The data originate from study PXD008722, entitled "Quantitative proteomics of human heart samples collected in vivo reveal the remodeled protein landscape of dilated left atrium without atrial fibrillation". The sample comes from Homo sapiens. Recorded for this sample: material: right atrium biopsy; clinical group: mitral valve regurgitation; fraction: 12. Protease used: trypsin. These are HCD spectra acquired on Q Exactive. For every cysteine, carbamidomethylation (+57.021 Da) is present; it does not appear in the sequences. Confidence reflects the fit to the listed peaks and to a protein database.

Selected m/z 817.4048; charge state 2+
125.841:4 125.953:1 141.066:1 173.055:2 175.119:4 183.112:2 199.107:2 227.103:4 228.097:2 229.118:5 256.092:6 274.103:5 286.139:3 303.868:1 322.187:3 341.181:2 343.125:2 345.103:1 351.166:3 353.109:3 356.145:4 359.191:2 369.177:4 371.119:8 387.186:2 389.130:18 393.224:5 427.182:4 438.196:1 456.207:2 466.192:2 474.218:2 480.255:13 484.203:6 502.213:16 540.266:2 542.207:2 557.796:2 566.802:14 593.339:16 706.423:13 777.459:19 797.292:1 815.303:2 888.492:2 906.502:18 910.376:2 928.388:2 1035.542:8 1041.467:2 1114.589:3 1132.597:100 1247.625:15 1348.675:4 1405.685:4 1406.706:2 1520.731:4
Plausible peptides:
1. LN[Deamidated]GTDPEEAILSAFR, almost certain
Formula: C71H112N18O26
Precursor error: -2.7 ppm
Intensity explained: 88%
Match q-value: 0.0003
Interpreted peaks:
125.841 4 ?
125.953 1 ?
141.066 1 ?
173.055 2 N[Deamidated]G internal
175.119 4 y1
183.112 2 ?
199.107 2 PE-28 internal
227.103 4 PE internal
228.097 2 ?
229.118 5 b2
256.092 6 N[Deamidated]GT-18 internal
274.103 5 N[Deamidated]GT internal
286.139 3 b3
303.868 1 ?
322.187 3 y2
341.181 2 ?
343.125 2 ?
345.103 1 ?
351.166 3 ?
353.109 3 ?
356.145 4 PEE internal
359.191 2 a4
369.177 4 b4-18
371.119 8 ?
387.186 2 b4
389.130 18 N[Deamidated]GTD internal
393.224 5 y3
427.182 4 PEEA internal
438.196 1 ?
456.207 2 ?
466.192 2 ?
474.218 2 a5
480.255 13 y4
484.203 6 b5-18
502.213 16 b5
540.266 2 PEEAI internal
542.207 2 ?
557.796 2 y10-18^2
566.802 14 y10^2
593.339 16 y5
706.423 13 y6
777.459 19 y7
797.292 1 ?
815.303 2 ?
888.492 2 y8-18
906.502 18 y8
910.376 2 b9-18
928.388 2 b9
1035.542 8 y9
1041.467 2 b10
1114.589 3 y10-18
1132.597 100 y10
1247.625 15 y11
1348.675 4 y12
1405.685 4 y13
1406.706 2 ?
1520.731 4 y14